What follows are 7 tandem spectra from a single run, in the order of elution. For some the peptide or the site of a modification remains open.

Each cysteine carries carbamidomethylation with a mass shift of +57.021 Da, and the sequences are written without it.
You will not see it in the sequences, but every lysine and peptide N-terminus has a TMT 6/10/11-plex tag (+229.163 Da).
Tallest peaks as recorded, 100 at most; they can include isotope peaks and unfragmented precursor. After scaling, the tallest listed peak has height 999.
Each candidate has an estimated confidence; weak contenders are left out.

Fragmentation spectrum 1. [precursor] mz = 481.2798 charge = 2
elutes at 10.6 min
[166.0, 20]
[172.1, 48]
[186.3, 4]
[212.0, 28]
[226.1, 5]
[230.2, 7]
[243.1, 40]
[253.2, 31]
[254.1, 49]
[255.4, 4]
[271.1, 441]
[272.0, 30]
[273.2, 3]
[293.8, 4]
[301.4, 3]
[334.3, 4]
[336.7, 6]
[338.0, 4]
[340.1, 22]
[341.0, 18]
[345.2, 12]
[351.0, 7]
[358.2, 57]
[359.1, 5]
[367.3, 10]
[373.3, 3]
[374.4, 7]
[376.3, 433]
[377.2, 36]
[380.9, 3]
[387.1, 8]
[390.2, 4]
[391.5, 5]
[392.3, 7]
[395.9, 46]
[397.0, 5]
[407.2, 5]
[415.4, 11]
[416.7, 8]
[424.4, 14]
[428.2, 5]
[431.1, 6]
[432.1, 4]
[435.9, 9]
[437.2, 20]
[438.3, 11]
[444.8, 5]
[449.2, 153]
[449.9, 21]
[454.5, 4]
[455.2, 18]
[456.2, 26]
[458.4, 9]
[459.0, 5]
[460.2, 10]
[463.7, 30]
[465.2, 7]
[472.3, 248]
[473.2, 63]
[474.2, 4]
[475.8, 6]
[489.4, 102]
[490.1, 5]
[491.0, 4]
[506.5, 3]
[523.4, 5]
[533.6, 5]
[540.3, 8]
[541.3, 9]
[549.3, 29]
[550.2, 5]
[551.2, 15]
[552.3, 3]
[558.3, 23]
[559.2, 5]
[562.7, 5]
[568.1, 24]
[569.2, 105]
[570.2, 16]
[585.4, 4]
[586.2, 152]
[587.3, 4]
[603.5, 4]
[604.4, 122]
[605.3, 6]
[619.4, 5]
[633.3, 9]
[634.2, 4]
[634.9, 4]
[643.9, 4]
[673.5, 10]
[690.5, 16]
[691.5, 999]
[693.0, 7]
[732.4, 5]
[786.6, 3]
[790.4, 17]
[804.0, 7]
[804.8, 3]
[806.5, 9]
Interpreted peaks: none made
Candidate sequences: no peptide assigned

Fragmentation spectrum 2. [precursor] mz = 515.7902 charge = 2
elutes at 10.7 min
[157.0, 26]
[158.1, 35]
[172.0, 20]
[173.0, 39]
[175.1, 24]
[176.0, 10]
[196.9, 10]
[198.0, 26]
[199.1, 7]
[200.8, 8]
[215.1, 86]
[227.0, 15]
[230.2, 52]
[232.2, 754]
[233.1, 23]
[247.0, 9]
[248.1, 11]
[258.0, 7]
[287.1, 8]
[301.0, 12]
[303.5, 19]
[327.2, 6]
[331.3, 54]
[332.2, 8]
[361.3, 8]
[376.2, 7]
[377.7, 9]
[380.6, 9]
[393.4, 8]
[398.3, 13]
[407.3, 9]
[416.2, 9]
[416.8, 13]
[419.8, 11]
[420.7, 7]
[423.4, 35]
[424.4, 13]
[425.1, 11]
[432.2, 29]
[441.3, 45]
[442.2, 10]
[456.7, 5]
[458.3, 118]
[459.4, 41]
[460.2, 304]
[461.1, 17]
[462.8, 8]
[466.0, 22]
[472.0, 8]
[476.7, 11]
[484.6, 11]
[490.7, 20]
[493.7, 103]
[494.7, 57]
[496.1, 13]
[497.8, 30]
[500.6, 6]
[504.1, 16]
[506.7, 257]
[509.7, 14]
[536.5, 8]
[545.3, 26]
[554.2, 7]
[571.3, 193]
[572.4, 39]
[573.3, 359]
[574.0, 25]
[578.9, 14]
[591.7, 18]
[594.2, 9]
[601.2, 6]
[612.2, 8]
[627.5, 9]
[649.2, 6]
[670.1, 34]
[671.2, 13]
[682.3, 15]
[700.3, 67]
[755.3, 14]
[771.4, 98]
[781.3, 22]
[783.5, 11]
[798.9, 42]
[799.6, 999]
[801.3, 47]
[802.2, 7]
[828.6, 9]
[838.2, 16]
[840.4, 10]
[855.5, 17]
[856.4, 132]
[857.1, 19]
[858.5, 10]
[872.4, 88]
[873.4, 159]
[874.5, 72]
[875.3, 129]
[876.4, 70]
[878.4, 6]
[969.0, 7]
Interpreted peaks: 175.1 [y(1)]; 232.2 [y(2)]; 458.3 [y(4)]; 571.3 [y(5)]; 700.3 [y(6)]; 331.3 [b(1)]; 460.2 [b(2)]; 573.3 [b(3)]; 799.6 [b(5)]; 856.4 [b(6)]; 157.0 [y(1)-18]; 158.1 [y(1)-17]; 215.1 [y(2)-17]; 441.3 [y(4)-17]; 781.3 [b(5)-18]; 432.2 [a(2)]; 545.3 [a(3)]; 771.4 [a(5)]; 506.7 [precursor-18(2+)]; 442.2 [y(4)-17 iso1]; 459.4 [y(4) iso1]; 461.1 [b(2) iso1]; 572.4 [y(5) iso1]
Candidate sequences:
  TELPEGR - 99%

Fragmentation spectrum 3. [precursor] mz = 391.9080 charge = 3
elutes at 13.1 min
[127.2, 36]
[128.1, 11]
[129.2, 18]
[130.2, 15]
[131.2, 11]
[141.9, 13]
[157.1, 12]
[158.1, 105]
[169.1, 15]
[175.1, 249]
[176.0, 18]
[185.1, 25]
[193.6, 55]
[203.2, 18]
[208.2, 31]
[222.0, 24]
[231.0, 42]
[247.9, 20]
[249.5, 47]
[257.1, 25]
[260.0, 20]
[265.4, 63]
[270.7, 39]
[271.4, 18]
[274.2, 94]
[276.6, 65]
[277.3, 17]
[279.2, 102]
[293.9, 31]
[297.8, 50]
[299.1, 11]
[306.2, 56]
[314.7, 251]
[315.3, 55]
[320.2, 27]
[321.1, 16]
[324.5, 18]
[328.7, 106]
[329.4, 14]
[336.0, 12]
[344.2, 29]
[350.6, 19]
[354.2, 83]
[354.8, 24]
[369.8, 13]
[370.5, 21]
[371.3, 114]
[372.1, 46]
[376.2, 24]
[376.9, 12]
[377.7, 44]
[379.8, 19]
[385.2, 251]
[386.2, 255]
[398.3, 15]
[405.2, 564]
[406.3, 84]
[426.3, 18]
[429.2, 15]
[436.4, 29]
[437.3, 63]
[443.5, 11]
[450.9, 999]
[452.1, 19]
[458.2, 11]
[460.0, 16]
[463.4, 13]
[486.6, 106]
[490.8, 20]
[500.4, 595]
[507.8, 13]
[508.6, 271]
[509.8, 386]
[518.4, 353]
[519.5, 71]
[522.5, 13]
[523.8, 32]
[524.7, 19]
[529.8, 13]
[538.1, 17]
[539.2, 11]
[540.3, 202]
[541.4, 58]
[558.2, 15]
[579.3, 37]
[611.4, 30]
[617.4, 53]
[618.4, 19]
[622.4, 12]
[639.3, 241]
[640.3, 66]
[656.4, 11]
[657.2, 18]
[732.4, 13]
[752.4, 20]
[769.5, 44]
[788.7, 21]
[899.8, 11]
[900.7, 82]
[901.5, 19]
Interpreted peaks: 175.1 [y(1)]; 274.2 [y(2)]; 405.2 [y(3)]; 518.4 [y(4)]; 617.4 [y(5)]; 386.2 [b(1)]; 193.6 [b(1)(2+)]; 279.2 [b(3)(2+)]; 328.7 [b(4)(2+)]; 769.5 [b(5)]; 385.2 [b(5)(2+)]; 900.7 [b(6)]; 450.9 [b(6)(2+)]; 500.4 [b(7)(2+)]; 158.1 [y(1)-17]; 257.1 [y(2)-17]; 540.3 [b(3)-17]; 752.4 [b(5)-17]; 406.3 [y(3) iso1]; 519.5 [y(4) iso1]; 541.4 [b(3)-17 iso1]; 618.4 [y(5) iso1]; 901.5 [b(6) iso1]
Candidate sequences:
  RGNVIMVR - 99%

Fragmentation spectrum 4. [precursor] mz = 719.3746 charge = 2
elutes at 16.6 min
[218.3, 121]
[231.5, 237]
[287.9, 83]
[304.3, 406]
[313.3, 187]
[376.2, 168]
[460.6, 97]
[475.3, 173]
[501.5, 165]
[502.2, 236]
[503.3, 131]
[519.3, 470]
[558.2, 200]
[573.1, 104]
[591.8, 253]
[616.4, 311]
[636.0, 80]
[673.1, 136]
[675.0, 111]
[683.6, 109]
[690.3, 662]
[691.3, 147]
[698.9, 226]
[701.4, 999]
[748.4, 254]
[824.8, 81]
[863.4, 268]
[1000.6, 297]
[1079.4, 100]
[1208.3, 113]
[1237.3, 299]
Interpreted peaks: none made
Candidate sequences: not identified

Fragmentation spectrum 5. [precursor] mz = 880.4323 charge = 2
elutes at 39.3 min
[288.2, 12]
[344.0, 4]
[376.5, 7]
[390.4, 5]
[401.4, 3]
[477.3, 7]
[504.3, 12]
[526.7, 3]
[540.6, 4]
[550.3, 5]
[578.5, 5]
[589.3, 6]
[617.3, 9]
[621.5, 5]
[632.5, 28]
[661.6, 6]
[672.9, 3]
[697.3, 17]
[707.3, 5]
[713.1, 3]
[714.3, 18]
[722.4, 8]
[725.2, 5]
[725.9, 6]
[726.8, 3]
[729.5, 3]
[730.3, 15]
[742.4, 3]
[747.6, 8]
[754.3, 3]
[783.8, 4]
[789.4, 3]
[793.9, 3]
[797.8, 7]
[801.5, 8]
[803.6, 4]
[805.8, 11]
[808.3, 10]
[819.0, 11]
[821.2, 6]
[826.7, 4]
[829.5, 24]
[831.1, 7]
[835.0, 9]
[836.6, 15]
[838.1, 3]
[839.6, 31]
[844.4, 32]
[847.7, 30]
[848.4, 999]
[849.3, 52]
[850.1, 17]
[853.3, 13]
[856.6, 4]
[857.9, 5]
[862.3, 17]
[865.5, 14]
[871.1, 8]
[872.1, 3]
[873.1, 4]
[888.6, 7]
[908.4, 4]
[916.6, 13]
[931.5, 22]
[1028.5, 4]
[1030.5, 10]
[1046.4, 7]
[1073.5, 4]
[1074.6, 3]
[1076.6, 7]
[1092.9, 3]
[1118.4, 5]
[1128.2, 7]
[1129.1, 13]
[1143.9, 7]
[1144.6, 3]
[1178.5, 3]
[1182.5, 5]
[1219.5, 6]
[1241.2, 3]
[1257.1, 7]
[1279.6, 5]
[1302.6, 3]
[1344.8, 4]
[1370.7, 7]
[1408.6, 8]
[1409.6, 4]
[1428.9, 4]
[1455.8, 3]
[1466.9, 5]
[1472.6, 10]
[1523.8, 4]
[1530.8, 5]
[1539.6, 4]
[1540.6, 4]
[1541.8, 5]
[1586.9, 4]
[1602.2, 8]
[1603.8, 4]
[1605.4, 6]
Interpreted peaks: 844.4 [a(5)]; 931.5 [a(6)]
Candidate sequences:
  CSTFM(ox)SSPVTELR - 60%
  none of these - 40%

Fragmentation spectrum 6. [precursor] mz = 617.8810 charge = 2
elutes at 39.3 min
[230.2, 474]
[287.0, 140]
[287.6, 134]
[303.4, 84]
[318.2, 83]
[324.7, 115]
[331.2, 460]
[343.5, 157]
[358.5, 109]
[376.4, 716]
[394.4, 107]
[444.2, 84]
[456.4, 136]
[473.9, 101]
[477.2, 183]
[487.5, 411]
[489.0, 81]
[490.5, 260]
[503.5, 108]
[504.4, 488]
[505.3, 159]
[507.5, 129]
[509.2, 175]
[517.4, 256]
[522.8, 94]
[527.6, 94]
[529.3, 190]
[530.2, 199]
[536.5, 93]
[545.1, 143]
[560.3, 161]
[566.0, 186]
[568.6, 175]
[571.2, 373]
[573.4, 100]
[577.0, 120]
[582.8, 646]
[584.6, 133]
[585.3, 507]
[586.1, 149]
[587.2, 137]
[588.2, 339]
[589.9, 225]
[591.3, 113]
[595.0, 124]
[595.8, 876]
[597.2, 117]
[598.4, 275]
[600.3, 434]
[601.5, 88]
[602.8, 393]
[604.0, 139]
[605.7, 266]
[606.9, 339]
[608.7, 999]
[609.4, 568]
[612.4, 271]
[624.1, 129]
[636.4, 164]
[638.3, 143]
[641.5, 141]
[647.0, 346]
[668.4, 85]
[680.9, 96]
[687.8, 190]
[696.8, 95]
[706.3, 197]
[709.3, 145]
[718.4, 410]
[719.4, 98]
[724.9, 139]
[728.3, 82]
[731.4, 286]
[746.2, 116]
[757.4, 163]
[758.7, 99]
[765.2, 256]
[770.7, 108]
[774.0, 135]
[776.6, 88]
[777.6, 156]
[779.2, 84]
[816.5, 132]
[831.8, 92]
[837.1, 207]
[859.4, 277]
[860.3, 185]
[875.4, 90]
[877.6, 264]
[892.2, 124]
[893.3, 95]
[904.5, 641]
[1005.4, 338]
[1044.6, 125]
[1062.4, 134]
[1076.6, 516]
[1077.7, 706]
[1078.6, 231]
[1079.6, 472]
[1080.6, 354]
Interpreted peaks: none made
Candidate sequences: no reliable match

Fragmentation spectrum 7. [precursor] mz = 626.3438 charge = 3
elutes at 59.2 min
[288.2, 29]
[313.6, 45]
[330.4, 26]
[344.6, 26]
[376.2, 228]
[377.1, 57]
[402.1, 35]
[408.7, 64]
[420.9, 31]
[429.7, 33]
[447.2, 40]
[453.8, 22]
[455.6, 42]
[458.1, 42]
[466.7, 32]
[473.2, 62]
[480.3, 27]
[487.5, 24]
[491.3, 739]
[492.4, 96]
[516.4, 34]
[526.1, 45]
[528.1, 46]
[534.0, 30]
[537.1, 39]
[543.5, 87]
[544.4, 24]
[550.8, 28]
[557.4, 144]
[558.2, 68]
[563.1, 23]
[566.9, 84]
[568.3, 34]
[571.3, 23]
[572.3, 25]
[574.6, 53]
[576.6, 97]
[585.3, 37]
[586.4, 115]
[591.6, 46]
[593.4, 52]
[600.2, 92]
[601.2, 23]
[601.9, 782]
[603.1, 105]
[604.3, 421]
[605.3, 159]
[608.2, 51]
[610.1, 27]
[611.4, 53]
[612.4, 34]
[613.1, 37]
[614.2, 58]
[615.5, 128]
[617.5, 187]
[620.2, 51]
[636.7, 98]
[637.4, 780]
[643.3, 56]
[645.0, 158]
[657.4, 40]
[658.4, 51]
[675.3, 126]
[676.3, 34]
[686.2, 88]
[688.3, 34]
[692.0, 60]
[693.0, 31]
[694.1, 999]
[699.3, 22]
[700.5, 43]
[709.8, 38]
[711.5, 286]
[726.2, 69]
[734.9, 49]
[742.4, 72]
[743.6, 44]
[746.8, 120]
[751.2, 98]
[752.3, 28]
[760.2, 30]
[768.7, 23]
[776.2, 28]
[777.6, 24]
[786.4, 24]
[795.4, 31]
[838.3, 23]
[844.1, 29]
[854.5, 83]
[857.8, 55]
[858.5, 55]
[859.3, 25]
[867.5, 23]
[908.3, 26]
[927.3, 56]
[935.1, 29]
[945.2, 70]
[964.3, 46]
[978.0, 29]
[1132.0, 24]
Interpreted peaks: 376.2 [y(1)]; 491.3 [y(2)]; 604.3 [y(3)]; 675.3 [y(4)]; 566.9 [y(8)(2+)]; 858.5 [b(6)]; 601.9 [b(9)(2+)]; 637.4 [b(10)(2+)]; 694.1 [b(11)(2+)]; 751.2 [b(12)(2+)]; 586.4 [y(3)-18]; 557.4 [b(8)-18(2+)]; 377.1 [y(1) iso1]; 492.4 [y(2) iso1]; 605.3 [y(3) iso1]; 676.3 [y(4) iso1]; 859.3 [b(6) iso1]
Candidate sequences:
  GQENSLSWAALDK - 99%

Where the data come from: The study's record names Homo sapiens and Mus musculus. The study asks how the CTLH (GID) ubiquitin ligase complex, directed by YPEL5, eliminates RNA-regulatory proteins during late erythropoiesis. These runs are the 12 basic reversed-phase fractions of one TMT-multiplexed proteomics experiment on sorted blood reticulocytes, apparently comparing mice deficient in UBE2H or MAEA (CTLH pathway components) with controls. The sample: material: sorted blood reticulocytes; method: TMT multiplexed, SPS-MS3 with FAIMS; fraction: BPRP fraction 06. Cleaved with trypsin. Tandem mass spectra were obtained by CID. Fragments were measured at unit resolution, so match them within 0.5 m/z.